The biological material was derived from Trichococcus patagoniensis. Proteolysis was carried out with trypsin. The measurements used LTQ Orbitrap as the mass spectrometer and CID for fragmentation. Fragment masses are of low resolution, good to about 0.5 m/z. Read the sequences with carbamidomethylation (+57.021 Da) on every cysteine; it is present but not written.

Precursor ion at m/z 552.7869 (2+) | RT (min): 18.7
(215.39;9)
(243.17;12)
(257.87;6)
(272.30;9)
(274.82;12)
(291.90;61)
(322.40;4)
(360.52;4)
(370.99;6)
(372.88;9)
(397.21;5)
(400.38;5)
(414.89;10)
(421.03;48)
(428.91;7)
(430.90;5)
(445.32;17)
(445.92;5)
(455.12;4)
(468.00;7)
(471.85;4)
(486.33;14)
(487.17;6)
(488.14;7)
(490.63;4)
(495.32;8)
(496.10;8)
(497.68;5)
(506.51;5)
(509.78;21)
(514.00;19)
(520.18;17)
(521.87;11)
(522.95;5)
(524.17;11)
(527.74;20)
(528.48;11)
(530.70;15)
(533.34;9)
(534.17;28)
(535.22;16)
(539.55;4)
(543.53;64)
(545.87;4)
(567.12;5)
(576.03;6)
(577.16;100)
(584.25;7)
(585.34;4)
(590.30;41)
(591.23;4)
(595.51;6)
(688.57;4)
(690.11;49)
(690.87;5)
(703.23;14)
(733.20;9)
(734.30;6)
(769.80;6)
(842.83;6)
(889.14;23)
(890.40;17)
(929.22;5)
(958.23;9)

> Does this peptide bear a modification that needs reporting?
Modified: yes (oxidation on M9).

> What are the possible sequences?
* VDTVLGPEM(ox)K (0.95)

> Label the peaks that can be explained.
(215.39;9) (?)
(243.17;12) (?)
(257.87;6) (?)
(272.30;9) (?)
(274.82;12) (?)
(291.90;61) (?)
(322.40;4) (?)
(360.52;4) (?)
(370.99;6) (?)
(372.88;9) (?)
(397.21;5) (b_4-H2O)
(400.38;5) (?)
(414.89;10) (?)
(421.03;48) (?)
(428.91;7) (?)
(430.90;5) (?)
(445.32;17) (?)
(445.92;5) (?)
(455.12;4) (?)
(468.00;7) (?)
(471.85;4) (?)
(486.33;14) (?)
(487.17;6) (?)
(488.14;7) (?)
(490.63;4) (?)
(495.32;8) (?)
(496.10;8) (?)
(497.68;5) (?)
(506.51;5) (?)
(509.78;21) (?)
(514.00;19) (?)
(520.18;17) (y_4)
(521.87;11) (?)
(522.95;5) (?)
(524.17;11) (?)
(527.74;20) (?)
(528.48;11) (b_5)
(530.70;15) (?)
(533.34;9) (?)
(534.17;28) (?)
(535.22;16) (?)
(539.55;4) (?)
(543.53;64) (parent-H2O^2+)
(545.87;4) (?)
(567.12;5) (b_6-H2O)
(576.03;6) (?)
(577.16;100) (y_5)
(584.25;7) (?)
(585.34;4) (?)
(590.30;41) (?)
(591.23;4) (?)
(595.51;6) (?)
(688.57;4) (?)
(690.11;49) (y_6)
(690.87;5) (?)
(703.23;14) (?)
(733.20;9) (?)
(734.30;6) (?)
(769.80;6) (?)
(842.83;6) (?)
(889.14;23) (?)
(890.40;17) (y_8)
(929.22;5) (?)
(958.23;9) (b_9)

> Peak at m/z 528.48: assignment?
m/z 528.48 is b_5: the first 5 residues (VDTVL), charge 1+.